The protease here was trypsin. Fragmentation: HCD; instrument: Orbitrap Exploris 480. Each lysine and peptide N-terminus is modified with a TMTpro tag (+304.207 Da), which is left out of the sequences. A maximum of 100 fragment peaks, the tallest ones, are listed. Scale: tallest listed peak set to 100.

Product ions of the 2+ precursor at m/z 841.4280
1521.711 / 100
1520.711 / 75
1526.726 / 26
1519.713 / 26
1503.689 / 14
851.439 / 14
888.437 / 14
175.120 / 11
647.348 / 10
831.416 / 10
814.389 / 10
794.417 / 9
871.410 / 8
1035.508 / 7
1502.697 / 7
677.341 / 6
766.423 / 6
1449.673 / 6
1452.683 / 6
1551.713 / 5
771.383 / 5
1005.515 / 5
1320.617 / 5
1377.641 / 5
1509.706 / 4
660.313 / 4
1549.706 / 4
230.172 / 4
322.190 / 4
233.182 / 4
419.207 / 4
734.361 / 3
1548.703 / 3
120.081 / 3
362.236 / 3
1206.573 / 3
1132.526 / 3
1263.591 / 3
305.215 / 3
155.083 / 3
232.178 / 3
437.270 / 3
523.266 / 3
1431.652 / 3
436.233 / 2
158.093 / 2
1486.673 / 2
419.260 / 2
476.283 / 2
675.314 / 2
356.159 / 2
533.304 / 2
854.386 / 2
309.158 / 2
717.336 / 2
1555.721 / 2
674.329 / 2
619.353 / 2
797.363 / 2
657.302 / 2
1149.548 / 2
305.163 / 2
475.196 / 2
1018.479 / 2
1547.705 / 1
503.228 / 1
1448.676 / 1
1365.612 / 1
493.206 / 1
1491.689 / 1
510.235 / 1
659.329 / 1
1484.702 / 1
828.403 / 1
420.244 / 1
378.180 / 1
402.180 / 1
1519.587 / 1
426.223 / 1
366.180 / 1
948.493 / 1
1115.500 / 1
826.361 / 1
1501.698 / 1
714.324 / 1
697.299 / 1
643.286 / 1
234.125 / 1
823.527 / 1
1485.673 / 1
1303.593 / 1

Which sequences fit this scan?
GGGGNFGPGPGSNFR - almost certain

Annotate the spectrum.
120.081 = imm. F; 158.093 = y1-NH3; 175.120 = y1; 305.163 = y2-NH3; 305.215 = intact tag; 309.158 = int GPGP; 322.190 = y2; 356.159 = int PGSN; 362.236 = b1; 419.207 = y3-NH3; 419.260 = b2; 436.233 = y3; 476.283 = b3; 503.228 = int PGSNF; 510.235 = int PGPGSN; 523.266 = y4; 533.304 = b4; 619.353 = a5; 647.348 = b5; 659.329 = y6-H2O; 660.313 = y6-NH3; 677.341 = y6; 717.336 = y7-NH3; 734.361 = y7; 766.423 = a6; 794.417 = b6; 814.389 = y8-NH3; 831.416 = y8; 851.439 = b7; 871.410 = y9-NH3; 888.437 = y9; 948.493 = b8; 1005.515 = b9; 1018.479 = y10-NH3; 1035.508 = y10; 1132.526 = y11-NH3; 1149.548 = y11; 1206.573 = y12; 1263.591 = y13; 1303.593 = y14-NH3; 1320.617 = y14

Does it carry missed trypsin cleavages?
Count: 0.

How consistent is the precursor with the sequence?
By calculation the m/z is 841.4219, which means an error of +7.2 ppm.

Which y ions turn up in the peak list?
y1, y2, y3, y4, y6, y7, y8, y9, y10, y11, y12, y13 and y14.

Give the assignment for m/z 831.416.
The peak at m/z 831.416 belongs to y8, i.e. the last 8 residues (PGPGSNFR), charge 1+.